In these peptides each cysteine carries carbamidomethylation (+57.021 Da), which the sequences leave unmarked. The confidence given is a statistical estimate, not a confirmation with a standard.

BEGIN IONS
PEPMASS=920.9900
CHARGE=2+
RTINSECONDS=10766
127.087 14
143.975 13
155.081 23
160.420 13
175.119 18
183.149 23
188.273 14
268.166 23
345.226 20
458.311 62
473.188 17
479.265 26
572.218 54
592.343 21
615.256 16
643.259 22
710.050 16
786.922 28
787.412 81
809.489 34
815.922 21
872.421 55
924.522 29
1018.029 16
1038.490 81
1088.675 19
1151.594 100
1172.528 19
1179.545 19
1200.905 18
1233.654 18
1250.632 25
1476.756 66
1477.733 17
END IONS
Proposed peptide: PLGPPQ[Deamidated]VLFSCADLGLR
Confidence in the match: 0.99
Modifications: deamidation on Q6; Molecular formula: C83H133N21O24S; Mass error: +5.5 ppm; Share of listed intensity explained: 53%
Labelled peaks: 127.087 internal-GP-CO; 155.081 internal-GP; 175.119 y1; 183.149 a2; 268.166 b3; 345.226 y3; 458.311 y4; 787.412 y14++; 815.922 y15++; 1038.490 y9; 1151.594 y10; 1233.654 y11-NH3; 1476.756 y13

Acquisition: organism=Homo sapiens. Sample details: material: cell line. The digest was prepared with trypsin. The fragmentation method was HCD.